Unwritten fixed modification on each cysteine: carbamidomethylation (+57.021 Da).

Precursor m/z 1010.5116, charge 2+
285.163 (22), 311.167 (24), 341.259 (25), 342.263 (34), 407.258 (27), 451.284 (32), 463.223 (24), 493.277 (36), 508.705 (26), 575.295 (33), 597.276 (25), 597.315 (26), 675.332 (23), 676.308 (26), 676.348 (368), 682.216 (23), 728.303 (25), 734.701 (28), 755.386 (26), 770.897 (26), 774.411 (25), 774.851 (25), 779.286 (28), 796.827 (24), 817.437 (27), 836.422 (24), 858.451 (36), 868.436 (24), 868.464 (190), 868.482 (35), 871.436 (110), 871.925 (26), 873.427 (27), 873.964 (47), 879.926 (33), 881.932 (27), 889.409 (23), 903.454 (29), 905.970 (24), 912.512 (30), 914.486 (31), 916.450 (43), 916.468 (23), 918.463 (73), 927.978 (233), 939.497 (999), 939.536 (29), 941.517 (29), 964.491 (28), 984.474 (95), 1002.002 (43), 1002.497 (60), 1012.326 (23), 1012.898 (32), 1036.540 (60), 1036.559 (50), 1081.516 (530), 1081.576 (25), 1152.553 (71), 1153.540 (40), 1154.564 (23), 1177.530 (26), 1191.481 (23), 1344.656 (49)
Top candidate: LARQGQDVAPPPNPGDQIF 0.90
Modified residues: none
Formula: C89H138N26O28
Monoisotopic mass: 2019.0174 Da
Precursor mass error: -4.3 ppm
Explained intensity: 69%
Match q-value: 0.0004
Protein match: Microtubule-associated protein RP/EB family member 3 (MAPRE3, Q9UPY8)
Organism: Homo sapiens
Residues whose order the peaks leave open: L1-A2, R3-V8, P11-N13, P14-Q17
What each peak is: 285.16 (internal-RQ); 451.28 (b4-18); 463.22 (internal-PPNPG); 676.35 (y6); 868.46 (b8); 871.44 (b17(2+)); 871.93 (b17(2+) 13C); 918.46 (y17(2+)); 927.98 (b18(2+)); 939.50 (b9); 984.47 (y9); 1002.00 (precursor-17(2+)); 1002.50 (precursor-17(2+) 13C); 1036.56 (b10); 1081.52 (y10); 1152.55 (y11); 1153.54 (y11 13C)

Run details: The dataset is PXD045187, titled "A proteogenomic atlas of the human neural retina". Species sampled: Homo sapiens. Experimental condition: material: neural retina; clinical group: healthy (no visual impairment). Cleavage enzyme: chymotrypsin. Recorded on timsTOF Pro 2.